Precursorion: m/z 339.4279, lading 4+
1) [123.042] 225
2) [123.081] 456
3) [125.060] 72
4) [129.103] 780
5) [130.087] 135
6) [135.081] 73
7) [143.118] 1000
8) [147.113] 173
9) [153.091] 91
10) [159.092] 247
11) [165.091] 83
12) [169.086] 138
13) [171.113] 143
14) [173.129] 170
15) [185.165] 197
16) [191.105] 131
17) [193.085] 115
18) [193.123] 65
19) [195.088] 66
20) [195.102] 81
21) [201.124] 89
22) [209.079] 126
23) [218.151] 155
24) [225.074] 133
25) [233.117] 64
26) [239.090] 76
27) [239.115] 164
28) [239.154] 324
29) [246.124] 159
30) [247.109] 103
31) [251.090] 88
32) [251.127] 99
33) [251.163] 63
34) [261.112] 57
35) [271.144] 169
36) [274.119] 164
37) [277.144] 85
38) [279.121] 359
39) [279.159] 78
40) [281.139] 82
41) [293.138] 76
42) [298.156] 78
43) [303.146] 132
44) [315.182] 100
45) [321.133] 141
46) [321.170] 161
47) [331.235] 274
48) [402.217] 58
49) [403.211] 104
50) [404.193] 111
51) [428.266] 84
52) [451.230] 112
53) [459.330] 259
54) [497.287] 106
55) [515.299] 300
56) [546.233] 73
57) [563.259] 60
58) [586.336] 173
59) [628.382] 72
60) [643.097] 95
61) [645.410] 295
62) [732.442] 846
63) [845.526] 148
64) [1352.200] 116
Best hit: RQYDKFLTHF (0.90)
Explained intensity: 3%
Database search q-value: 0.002
Source protein: F-box only protein 33 (FBXO33, Q7Z6M2)
Protein's organism: Homo sapiens
Stretches of unproven order: R1-D4, K5-L7, H9-F10
Annotated peaks:
- 303.146: y_2
- 404.193: y_3
- 563.259: b_4
- 546.233: b_4-NH3

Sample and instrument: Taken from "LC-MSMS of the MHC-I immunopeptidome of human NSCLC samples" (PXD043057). The sample was sourced from Homo sapiens. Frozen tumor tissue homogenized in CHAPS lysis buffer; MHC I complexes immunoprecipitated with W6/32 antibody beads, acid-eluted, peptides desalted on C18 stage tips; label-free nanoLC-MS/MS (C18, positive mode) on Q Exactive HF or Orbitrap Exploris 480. Experimental condition: material: lung tumor tissue; clinical group: non-small cell lung carcinoma; extract: MHC class I immunoprecipitation (W6/32), eluted peptides. Protease digestion: not performed.